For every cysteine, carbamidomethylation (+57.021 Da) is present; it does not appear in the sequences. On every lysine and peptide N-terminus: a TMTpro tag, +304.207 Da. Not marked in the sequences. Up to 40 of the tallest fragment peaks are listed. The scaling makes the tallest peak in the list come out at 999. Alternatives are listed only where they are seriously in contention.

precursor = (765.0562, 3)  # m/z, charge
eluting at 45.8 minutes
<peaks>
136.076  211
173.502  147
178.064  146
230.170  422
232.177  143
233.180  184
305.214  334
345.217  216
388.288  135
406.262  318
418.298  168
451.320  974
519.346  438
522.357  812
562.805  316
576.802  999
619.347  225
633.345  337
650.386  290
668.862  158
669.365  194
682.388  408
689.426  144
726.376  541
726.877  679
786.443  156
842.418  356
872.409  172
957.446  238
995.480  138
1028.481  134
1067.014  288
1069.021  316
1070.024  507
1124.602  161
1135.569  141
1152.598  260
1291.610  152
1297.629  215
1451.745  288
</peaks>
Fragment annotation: 451.320 -> y1 +K, 522.357 -> y2 +A, 682.388 -> y3 +C, 842.418 -> y4 +C, 957.446 -> y5 +D, 1028.481 -> y6 +A, 418.298 -> b1 +L, 689.426 -> b3 +RD, 345.217 -> b3^2+, 1152.598 -> b7, 576.802 -> b7^2+, 633.345 -> b8^2+ +L, 668.862 -> b9^2+ +A, 1451.745 -> b10 +D, 726.376 -> b10^2+, 786.443 -> b4-NH3, 1135.569 -> b7-NH3, 1124.602 -> a7, 136.076 -> Imm-Y, 305.214 -> whole tag, 669.365 -> b9^2+ M+1, 726.877 -> b10^2+ M+1
Possible identities:
  LRDNYGELADCCAK (99%)
Chemical formula: C84[13C]14H159N23[15N]4O31S2 | Theoretical neutral mass: 2292.1488 Da | Mass error: -0.9 ppm | Intensity explained: 63% | Backbone bonds with an ion: 9 of 13 | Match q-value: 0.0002 | Precursor neutral mass: 2292.147 Da | Stretches of unproven order: R2-D3, N4-E7

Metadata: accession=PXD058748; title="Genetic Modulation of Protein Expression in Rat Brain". The sample material stems from Rattus norvegicus. Sample details: material: whole brain. The protein sample was treated with trypsin for digestion. Acquired on Orbitrap Fusion with HCD.